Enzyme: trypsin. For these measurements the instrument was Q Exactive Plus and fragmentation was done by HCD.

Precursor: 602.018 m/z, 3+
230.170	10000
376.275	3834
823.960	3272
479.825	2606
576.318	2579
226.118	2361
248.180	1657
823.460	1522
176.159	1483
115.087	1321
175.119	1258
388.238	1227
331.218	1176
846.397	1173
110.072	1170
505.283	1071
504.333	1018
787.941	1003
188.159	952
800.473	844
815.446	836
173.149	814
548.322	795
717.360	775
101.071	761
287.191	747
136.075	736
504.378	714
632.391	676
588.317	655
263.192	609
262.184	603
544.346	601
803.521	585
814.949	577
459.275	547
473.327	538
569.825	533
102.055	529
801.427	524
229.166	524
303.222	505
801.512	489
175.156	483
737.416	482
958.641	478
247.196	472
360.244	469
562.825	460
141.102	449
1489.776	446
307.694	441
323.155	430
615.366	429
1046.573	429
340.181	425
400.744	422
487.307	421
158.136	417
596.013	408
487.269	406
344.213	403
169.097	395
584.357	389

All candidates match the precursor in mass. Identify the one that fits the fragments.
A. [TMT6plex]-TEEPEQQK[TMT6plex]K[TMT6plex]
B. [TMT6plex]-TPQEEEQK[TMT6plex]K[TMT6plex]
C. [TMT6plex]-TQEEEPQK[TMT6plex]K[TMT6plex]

The answer is C, [TMT6plex]-TQEEEPQK[TMT6plex]K[TMT6plex]. Tally of matched b and y ions: 3 for A, 3 for B and 10 for C.

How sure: probable, 90%
Runners-up: [TMT6plex]-TQEEEPK[TMT6plex]QK[TMT6plex]: outside chance, 5%
Fragment annotation, taking the likeliest candidate: Imm-Q = 101.071, Imm-E = 102.055, cleaved tag = 230.170, a(1) = 303.222, b(1) = 331.218, y(1) = 376.275, b(2) = 459.275, y(4)++ = 479.825, y(5)++ = 544.346, b(3) = 588.317, prec-H2O+++ = 596.013, b(4) = 717.360, y(8)++ = 737.416, b(5) = 846.397, y(4) = 958.641